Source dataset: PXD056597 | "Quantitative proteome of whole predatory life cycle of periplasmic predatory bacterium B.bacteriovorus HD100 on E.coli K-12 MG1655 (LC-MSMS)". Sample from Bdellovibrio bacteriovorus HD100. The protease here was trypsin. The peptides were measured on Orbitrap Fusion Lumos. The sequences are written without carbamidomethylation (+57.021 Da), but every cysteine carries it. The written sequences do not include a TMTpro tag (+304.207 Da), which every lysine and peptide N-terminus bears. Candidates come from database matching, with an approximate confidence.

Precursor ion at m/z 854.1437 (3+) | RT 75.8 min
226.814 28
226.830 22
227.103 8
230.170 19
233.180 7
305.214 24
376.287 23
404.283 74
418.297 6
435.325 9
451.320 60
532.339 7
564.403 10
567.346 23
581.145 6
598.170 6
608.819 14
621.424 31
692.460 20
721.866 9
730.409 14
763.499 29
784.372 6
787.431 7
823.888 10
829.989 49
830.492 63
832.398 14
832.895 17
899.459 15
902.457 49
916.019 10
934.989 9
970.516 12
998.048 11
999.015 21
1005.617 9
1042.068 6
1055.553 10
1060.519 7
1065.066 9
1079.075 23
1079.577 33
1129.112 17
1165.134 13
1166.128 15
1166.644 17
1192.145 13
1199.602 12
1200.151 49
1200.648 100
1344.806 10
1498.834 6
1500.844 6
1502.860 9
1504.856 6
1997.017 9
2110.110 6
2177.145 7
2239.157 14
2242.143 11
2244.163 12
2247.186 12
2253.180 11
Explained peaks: 404.283 b1, 830.492 y13^2 13C, 451.320 y1, 902.457 b5, 829.989 y13^2, 1079.577 y17^2 13C, 621.424 y3, 763.499 y5, 305.214 cleaved tag, 567.346 b2, 376.287 a1, 1079.075 y17^2, 999.015 b16^2, 692.460 y4, 608.819 b8^2, 730.409 b3, 970.516 b15^2, 1199.602 b8-NH3, 564.403 y2, 1055.553 b17^2, 1344.806 y10, 916.019 y15^2, 721.866 b10^2, 934.989 b14^2, 1997.017 b16, 1005.617 y7, 227.103 internal-PE, 1060.519 b7, 787.431 b4, 2110.110 b17
Best match: VYYGDASRPEILEAAGIK
Probability correct: 99%
Mods: only the fixed ones | Molecular formula: C104[13C]14H188N24[15N]4O34 | Mass error: -3.9 ppm | Explained intensity: 57% | Bonds covered: 14 of 17 | Protein's organism: Bdellovibrio bacteriovorus